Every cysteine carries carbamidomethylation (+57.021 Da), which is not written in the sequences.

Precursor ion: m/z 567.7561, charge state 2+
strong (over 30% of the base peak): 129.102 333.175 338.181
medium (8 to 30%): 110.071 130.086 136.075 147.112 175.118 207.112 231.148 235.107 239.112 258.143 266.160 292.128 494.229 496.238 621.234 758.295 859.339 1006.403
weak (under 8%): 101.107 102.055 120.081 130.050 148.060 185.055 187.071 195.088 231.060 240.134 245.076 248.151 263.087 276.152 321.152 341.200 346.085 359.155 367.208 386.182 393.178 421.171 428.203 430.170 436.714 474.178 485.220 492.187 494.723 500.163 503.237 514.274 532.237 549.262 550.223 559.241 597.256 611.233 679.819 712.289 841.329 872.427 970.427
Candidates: {"KFTHKDDDE": 0.99}
Formula: C48H71N13O19
Explained intensity: 31%
Cleavages seen: 6 of 8
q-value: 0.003
Measured neutral mass: 1133.498 Da
Order not fixed by the main ion series: K5-D7
Peaks accounted for: 101.107 -> a1; 102.055 -> imm E; 110.071 -> imm H; 120.081 -> imm F; 130.050 -> y1-H2O; 148.060 -> y1; 245.076 -> y2-H2O; 263.087 -> y2; 346.085 -> DDD internal; 359.155 -> KDD internal; 367.208 -> THK internal; 386.182 -> FTH internal; 421.171 -> y7-H2O²⁺; 428.203 -> b7-NH3²⁺; 430.170 -> y7²⁺; 436.714 -> b7²⁺; 474.178 -> KDDD internal; 485.220 -> b8-H2O²⁺; 494.229 -> b8²⁺; 514.274 -> b4; 559.241 -> precursor-NH3²⁺; 621.234 -> y5; 758.295 -> y6; 841.329 -> y7-H2O; 859.339 -> y7; 872.427 -> b7; 970.427 -> b8-NH3; 1006.403 -> y8

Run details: Proteolysis: trypsin. Measurements were performed with Q Exactive as the instrument. Processing: isotope clusters collapsed and converted to charge 1; other peaks left as measured.